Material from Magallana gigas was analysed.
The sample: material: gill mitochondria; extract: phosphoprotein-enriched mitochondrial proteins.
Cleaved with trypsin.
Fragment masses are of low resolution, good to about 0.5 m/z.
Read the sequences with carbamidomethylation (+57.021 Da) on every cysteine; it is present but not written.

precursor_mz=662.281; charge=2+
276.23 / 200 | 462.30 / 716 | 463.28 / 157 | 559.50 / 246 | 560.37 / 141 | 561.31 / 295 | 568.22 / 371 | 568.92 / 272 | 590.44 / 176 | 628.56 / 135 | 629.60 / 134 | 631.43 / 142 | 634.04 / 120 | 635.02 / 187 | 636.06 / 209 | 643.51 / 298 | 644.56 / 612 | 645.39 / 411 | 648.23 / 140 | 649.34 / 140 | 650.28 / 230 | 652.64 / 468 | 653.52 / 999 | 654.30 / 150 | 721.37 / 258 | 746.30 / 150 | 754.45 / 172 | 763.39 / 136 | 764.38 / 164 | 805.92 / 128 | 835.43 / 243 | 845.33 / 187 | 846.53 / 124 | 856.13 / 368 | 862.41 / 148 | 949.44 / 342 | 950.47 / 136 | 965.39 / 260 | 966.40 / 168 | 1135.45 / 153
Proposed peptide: GMGENNCVWTR (0.99)
Modified residues: only the fixed ones; Chemical formula: C53H82N18O18S2; Calculated mass: 1322.5496 Da; Cleavages seen: 8 of 10; Residues the ladder does not order: G3-E4, T10-R11
Marked peaks:
276.23 → y2
462.30 → y3
561.31 → y4
721.37 → y5
835.43 → y6
949.44 → y7
1135.45 → y9
568.22 → y9^2+
634.04 → y10^2+
763.39 → b7
862.41 → b8
746.30 → b7-NH3
845.33 → b8-NH3
653.52 → prec-H2O^2+
463.28 → y3 iso1
846.53 → b8-NH3 iso1
950.47 → y7 iso1